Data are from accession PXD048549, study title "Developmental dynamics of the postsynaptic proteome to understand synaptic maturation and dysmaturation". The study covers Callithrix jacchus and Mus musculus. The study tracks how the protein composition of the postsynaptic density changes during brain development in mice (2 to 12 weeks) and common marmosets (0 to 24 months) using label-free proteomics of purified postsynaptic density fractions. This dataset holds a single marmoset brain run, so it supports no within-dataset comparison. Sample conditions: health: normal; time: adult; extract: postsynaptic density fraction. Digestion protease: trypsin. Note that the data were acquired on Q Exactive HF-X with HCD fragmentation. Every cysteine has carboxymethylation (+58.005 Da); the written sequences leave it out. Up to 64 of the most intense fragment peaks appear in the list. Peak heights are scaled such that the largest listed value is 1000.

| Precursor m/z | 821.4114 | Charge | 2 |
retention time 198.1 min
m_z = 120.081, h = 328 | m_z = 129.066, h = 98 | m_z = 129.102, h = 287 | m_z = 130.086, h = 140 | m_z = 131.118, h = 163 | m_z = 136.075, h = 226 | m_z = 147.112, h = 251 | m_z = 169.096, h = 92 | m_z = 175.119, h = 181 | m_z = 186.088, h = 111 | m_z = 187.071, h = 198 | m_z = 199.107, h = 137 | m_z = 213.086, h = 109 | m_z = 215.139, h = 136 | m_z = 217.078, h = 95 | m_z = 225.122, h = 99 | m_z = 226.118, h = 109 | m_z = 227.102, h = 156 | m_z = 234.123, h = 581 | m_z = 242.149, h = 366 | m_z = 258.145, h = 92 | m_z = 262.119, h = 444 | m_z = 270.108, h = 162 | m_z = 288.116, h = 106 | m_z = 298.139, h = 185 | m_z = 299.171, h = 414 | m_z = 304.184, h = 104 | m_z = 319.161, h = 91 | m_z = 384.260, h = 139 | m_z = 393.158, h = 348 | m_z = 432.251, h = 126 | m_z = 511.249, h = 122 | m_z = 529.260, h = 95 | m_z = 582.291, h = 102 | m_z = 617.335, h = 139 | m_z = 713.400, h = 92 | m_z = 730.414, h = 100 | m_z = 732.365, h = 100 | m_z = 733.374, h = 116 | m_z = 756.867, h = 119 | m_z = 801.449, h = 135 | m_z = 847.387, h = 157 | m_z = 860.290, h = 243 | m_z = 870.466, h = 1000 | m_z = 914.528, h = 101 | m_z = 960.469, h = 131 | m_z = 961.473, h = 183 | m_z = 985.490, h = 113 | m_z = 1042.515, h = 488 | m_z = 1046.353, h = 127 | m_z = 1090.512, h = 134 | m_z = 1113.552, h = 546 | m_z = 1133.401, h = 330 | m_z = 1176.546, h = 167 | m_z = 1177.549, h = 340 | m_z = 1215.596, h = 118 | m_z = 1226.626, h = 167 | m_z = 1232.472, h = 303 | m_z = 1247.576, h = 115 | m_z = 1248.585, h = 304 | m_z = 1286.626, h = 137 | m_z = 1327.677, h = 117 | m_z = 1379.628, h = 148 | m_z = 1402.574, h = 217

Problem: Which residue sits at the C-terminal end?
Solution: It is arginine (R).

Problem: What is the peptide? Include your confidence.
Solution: {"GAGETLAGDPAEVLGER": "very strong, 99%"}

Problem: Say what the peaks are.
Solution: {"175.119": "y1", "870.466": "y8", "985.490": "y9", "1042.515": "y10", "1113.552": "y11", "1226.626": "y12", "1327.677": "y13", "129.066": "b2", "186.088": "b3", "529.260": "b6", "511.249": "b6-H2O", "582.291": "b7-H2O", "242.149": "internal LAG", "270.108": "internal GDP", "288.116": "internal GET", "298.139": "internal PAE"}

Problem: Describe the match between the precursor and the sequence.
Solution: Expected m/z 821.4076; deviation +4.7 ppm.

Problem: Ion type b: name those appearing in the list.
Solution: b2, b3 and b6.

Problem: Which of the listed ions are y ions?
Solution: y1, y8, y9, y10, y11, y12 and y13.